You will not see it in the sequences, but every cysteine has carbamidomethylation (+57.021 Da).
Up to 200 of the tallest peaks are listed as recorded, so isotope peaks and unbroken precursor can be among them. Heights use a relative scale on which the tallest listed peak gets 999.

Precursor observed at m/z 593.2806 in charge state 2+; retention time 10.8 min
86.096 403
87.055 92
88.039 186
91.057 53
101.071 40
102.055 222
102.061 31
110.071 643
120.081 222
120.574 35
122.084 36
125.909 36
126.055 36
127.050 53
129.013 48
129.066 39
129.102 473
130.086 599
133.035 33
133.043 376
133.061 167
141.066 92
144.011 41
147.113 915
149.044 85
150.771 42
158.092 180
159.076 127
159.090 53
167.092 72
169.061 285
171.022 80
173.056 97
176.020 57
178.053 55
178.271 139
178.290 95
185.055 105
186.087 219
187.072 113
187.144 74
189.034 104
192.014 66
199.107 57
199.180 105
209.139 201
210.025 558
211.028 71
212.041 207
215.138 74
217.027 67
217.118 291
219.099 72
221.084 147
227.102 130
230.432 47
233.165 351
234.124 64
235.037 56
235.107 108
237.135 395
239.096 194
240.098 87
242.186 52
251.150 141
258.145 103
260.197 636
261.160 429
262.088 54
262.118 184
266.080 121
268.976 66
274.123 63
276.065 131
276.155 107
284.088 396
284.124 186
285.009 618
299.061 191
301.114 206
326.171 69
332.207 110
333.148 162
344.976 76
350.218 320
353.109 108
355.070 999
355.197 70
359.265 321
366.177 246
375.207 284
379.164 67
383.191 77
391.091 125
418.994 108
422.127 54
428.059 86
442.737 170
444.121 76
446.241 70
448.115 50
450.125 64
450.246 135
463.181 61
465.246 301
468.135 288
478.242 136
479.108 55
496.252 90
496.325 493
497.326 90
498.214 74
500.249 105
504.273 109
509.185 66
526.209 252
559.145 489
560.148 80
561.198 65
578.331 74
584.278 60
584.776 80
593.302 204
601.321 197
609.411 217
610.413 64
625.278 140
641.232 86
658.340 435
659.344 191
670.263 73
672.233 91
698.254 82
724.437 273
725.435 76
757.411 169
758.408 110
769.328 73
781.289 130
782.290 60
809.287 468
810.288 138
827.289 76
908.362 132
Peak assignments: 147.11 [y1], 260.20 [y2], 359.27 [y3], 496.33 [y4], 609.41 [y5], 724.44 [y6], 442.74 [y7++], 500.25 [y8++], 187.07 [b2], 827.29 [b7], 129.10 [y1-H2O], 130.09 [y1-NH3], 242.19 [y2-H2O], 169.06 [b2-H2O], 284.09 [b3-H2O], 444.12 [b4-H2O], 559.15 [b5-H2O], 672.23 [b6-H2O], 809.29 [b7-H2O], 908.36 [b8-H2O], 102.06 [a1], 159.08 [a2], 584.28 [precursor-H2O++], 584.78 [precursor-NH3++], 350.22 [internal IHV], 366.18 [internal DIH], 391.09 [internal DCD], 448.12 [internal GDCD], 465.25 [internal DIHV], 526.21 [internal CDIH], 86.10 [imm L/I], 88.04 [imm D], 110.07 [imm H], 133.04 [imm C(cam)], 497.33 [y4 M+1], 560.15 [b5-H2O M+1], 610.41 [y5 M+1], 725.44 [y6 M+1], 810.29 [b7-H2O M+1]
Putative peptide: EGDCDIHVLK 99%
Modifications: only the fixed ones; Error: -2.5 ppm; Bond coverage: 8 of 9; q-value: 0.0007; Protein match: Alpha-2-HS-glycoprotein (AHSG, P12763); Protein's organism: Bos taurus; Measured neutral mass: 1184.547 Da; Peptide ends: one end was not made by the enzyme; Order not shown by the fragments: E1-G2

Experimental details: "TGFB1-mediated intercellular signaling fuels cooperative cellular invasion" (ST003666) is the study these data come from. Sample: Homo sapiens. The study asks how leader and follower cell subpopulations, isolated from a collectively invading cancer cell population by image-guided selection (SaGA), communicate during cooperative invasion. Conditioned media from the two subpopulations were compared by label-free proteomics to define differences in their secreted proteins. Experimental condition: material: conditioned medium; strain: leader subpopulation. Protein cleavage by trypsin. The spectra come from Thermo Orbitrap Fusion Lumos Tribrid, and fragmentation was by HCD.